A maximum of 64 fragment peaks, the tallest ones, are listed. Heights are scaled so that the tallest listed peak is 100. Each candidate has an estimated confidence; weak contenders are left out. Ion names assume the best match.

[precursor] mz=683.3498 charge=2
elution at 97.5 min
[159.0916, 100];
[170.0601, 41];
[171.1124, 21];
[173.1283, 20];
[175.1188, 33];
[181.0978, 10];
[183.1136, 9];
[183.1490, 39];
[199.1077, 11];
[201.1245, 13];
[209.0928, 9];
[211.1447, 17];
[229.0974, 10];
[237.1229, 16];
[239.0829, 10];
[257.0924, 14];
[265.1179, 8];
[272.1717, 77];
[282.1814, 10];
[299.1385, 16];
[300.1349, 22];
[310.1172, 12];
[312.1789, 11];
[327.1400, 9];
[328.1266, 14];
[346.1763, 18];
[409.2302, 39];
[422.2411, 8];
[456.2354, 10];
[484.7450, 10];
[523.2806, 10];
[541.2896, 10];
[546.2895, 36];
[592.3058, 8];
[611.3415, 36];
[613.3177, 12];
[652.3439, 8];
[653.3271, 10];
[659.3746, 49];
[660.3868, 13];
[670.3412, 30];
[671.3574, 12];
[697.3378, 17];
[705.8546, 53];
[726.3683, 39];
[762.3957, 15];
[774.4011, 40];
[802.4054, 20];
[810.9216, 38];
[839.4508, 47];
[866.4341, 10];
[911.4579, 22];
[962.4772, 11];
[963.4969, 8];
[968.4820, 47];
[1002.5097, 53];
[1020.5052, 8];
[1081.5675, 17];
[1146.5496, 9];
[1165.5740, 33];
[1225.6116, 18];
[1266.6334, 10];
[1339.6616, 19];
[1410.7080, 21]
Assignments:
m/z 175.1188: y1 +R
m/z 312.1789: y2 +H
m/z 611.3415: y4 +WI
m/z 726.3683: y5 +D
m/z 839.4508: y6 +L
m/z 1002.5097: y7 +Y
m/z 1165.5740: y8 +Y
m/z 1266.6334: y9 +T
m/z 201.1245: b2 +VT
m/z 183.1136: b2-H2O
m/z 346.1763: b3-H2O
m/z 173.1283: a2
m/z 159.0916: immonium W
Likeliest peptide: VTYYLDWIHR
Confidence: 0.99
Other possibilities: none close
Chemical formula: C66H92N16O16 | Intensity explained: 29% | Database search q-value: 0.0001 | Residues whose order the peaks leave open: W7-I8

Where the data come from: Taxonomy: Mus musculus. Digestion: trypsin. The fragmentation method was HCD, and the measurements were made on Orbitrap Exploris 480.